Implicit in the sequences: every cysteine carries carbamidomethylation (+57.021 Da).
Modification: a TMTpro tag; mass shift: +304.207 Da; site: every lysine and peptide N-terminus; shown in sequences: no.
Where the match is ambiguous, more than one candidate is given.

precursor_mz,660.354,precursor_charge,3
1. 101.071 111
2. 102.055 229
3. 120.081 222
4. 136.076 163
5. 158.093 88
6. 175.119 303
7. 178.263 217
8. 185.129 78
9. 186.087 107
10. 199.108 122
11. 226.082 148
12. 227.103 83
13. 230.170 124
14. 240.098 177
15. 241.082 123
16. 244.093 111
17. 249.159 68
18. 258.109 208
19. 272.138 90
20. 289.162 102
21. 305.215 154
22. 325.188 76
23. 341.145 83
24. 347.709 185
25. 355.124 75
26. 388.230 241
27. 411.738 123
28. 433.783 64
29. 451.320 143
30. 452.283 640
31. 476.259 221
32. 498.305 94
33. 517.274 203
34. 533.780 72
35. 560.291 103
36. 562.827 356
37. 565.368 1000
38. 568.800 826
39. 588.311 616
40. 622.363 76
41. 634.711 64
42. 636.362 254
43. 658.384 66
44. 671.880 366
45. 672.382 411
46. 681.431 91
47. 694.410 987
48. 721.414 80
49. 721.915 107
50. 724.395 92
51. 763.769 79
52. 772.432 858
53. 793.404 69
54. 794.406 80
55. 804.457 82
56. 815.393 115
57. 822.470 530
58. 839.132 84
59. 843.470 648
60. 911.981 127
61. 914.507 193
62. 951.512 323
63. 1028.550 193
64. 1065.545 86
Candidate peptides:
* FLEQQ[Deamidated]NAALAAEVNR, 99%
Molecular formula: C80[13C]7H140N22[15N]2O28; Intensity explained: 60%; Backbone bonds with an ion: 13 of 14; From protein: Desmin (Des, P31001); Location: 127-141; Species: Mus musculus
Assigned peaks:
1. 101.071 111 imm(Q)
2. 102.055 229 imm(E)
3. 120.081 222 imm(F)
4. 136.076 163 unassigned
5. 158.093 88 y1-NH3
6. 175.119 303 y1
7. 178.263 217 unassigned
8. 185.129 78 int(AL)
9. 186.087 107 int(NA)
10. 199.108 122 unassigned
11. 226.082 148 unassigned
12. 227.103 83 unassigned
13. 230.170 124 unassigned
14. 240.098 177 int(EQ-H2O)
15. 241.082 123 unassigned
16. 244.093 111 int(Q[Deamidated]N)
17. 249.159 68 unassigned
18. 258.109 208 int(EQ)
19. 272.138 90 y2-NH3
20. 289.162 102 y2
21. 305.215 154 whole tag
22. 325.188 76 unassigned
23. 341.145 83 unassigned
24. 347.709 185 unassigned
25. 355.124 75 unassigned
26. 388.230 241 y3
27. 411.738 123 unassigned
28. 433.783 64 unassigned
29. 451.320 143 unassigned
30. 452.283 640 b1
31. 476.259 221 unassigned
32. 498.305 94 unassigned
33. 517.274 203 y4
34. 533.780 72 unassigned
35. 560.291 103 unassigned
36. 562.827 356 unassigned
37. 565.368 1000 b2
38. 568.800 826 unassigned
39. 588.311 616 y5
40. 622.363 76 unassigned
41. 634.711 64 unassigned
42. 636.362 254 unassigned
43. 658.384 66 unassigned
44. 671.880 366 unassigned
45. 672.382 411 unassigned
46. 681.431 91 unassigned
47. 694.410 987 b3
48. 721.414 80 unassigned
49. 721.915 107 unassigned
50. 724.395 92 unassigned
51. 763.769 79 unassigned
52. 772.432 858 y7
53. 793.404 69 unassigned
54. 794.406 80 unassigned
55. 804.457 82 b4-H2O
56. 815.393 115 unassigned
57. 822.470 530 b4
58. 839.132 84 unassigned
59. 843.470 648 y8
60. 911.981 127 unassigned
61. 914.507 193 y9
62. 951.512 323 b5
63. 1028.550 193 y10
64. 1065.545 86 b6

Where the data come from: The sample was prepared from Mus musculus. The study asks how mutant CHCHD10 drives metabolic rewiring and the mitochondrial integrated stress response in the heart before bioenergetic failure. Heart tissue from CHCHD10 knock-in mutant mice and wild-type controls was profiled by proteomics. Experimental condition: material: heart. Peptides were generated by digestion with trypsin. Acquisition details: instrument Orbitrap Fusion Lumos, fragmentation HCD.